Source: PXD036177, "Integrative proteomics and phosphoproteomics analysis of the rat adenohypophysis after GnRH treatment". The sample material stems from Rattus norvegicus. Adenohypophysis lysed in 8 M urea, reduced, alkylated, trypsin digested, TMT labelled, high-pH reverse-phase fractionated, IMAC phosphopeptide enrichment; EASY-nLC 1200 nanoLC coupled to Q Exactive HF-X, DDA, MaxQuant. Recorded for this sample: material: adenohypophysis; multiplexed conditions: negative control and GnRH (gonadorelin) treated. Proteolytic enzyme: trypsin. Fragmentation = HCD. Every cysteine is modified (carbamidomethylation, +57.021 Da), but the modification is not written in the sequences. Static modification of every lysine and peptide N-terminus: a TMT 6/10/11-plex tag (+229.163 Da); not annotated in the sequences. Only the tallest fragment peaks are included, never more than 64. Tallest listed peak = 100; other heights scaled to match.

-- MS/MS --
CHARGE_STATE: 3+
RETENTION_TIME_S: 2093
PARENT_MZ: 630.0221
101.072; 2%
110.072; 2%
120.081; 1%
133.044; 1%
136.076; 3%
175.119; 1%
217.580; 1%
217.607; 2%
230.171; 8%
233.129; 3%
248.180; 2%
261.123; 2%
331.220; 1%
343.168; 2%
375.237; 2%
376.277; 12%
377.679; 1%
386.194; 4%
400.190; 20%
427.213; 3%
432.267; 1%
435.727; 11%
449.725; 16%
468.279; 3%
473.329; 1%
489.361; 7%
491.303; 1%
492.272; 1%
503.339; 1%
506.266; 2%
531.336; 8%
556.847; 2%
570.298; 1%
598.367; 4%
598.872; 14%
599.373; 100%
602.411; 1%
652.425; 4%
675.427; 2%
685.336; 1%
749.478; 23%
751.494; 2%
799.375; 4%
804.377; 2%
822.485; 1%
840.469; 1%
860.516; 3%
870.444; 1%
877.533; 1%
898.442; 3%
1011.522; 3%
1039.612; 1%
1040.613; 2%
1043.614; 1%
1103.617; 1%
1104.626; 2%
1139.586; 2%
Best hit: THCGNVLQPYLK 99%
Chemical formula: C79[13C]8H140N20[15N]2O22S
Calculated mass: 1887.0442 Da
Error: +0.1 ppm
Source protein: Phytanoyl-CoA hydroxylase-interacting protein (Phyhip, Q568Z9)
Protein positions: 154-165
Precursor neutral mass: 1887.044 Da
Explained peaks: [(749.478, "y4"), (400.190, "b5^2+"), (449.725, "b6^2+"), (376.277, "y1"), (230.171, "intact tag"), (489.361, "y2"), (652.425, "y3"), (799.375, "b5"), (860.516, "y5-NH3"), (1011.522, "b7"), (468.279, "b2"), (898.442, "b6"), (136.076, "imm(Y)"), (506.266, "b7^2+"), (110.072, "imm(H)"), (101.072, "imm(Q)"), (375.237, "y4^2+"), (1139.586, "b8"), (343.168, "b4^2+"), (877.533, "y5"), (570.298, "b8^2+"), (331.220, "b1"), (133.044, "imm(C(cam))"), (870.444, "a6"), (685.336, "b4")]